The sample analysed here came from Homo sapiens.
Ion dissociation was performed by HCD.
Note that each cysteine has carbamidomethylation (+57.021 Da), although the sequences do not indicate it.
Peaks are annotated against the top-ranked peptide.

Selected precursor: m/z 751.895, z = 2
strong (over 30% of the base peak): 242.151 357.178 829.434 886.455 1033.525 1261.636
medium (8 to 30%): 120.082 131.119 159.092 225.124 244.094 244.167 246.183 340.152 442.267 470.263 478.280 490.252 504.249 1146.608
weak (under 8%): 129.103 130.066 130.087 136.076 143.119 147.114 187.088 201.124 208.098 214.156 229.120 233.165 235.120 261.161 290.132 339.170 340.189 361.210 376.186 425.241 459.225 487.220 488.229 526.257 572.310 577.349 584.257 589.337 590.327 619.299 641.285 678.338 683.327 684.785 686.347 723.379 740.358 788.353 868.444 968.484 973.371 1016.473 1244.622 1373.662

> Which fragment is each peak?
b3	357.178
y9	1033.525
y8	886.455
y11	1261.636
b2	242.151
y7	829.434
int. QD	244.094
a4	442.267
b2-NH3	225.124
y10	1146.608
b3-NH3	340.152
y4	490.252
b4	470.263
y2	246.183
int. QDIF	504.249
Imm-F	120.082
y5	619.299
int. PLEED	584.257
y1	147.114
y12-H2O 2+	686.347
int. DIF	376.186
y3	361.210
y1-H2O	129.103
int. DI-CO	201.124
a2	214.156
int. DI	229.120
int. IF	261.161
b3-H2O	339.170
y8-H2O	868.444
y1-NH3	130.087
int. IF-CO	233.165
int. PLE	340.189
int. PLEEDV	683.327

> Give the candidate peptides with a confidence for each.
LQDIFGPLEEDVK 0.99

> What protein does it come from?
Guanylate-binding protein 2 (GBP2, P32456), residues 409 to 421.

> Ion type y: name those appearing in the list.
y1, y2, y3, y4, y5, y7, y8, y9, y10 and y11.